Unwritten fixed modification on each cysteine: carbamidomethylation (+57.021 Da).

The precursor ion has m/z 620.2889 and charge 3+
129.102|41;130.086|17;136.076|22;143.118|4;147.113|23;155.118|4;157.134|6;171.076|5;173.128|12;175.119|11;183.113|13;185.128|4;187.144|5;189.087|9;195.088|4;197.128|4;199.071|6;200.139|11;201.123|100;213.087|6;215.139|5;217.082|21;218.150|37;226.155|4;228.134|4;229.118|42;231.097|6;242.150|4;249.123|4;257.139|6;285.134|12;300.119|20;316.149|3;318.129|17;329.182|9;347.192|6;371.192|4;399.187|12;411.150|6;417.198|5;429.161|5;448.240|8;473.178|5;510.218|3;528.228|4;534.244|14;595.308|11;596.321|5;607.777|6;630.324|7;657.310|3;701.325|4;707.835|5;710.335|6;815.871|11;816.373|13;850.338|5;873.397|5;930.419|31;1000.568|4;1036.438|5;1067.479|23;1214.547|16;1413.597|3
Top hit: VESETVFHGYDFTEAK - very high, 99%
Modifications: none
Molecular formula: C84H119N19O29
Calculated monoisotopic mass: 1857.8421 Da
Intensity explained: 80%
Cleavages seen: 14 of 15
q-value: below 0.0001
Residues the ladder does not order: V1-E2
Interpreted peaks: y1-H2O 129.102, y1-NH3 130.086, Y immonium 136.076, y1 147.113, int(ES-CO) 189.087, int(HG) 195.088, int(ES-H2O) 199.071, y2-H2O 200.139, a2 201.123, int(ET-H2O) 213.087, int(ES) 217.082, y2 218.150, b2 229.118, int(ET) 231.097, int(FT) 249.123, int(FH-CO) 257.139, int(FH) 285.134, int(SET-H2O) 300.119, b3 316.149, int(SET) 318.129, y3-H2O 329.182, y3 347.192, int(SETV) 417.198, y4 448.240, int(HGYD) 473.178, b5-H2O 528.228, y9^2 534.244, y5 595.308, y10^2 607.777, y11^2 657.310, y12^2 707.835, y6 710.335, y14^2 815.871, y14^2 M+1 816.373, y7 873.397, y8 930.419, y9 1067.479, y10 1214.547

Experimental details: Sampled organism(s): Aliivibrio salmonicida LFI1238. Sample details: strain: LFI1238; medium: minimal medium with 1% beta-chitin as sole carbon source; time: mid-exponential phase. Proteins were digested with trypsin. Instrument: Q Exactive, HCD.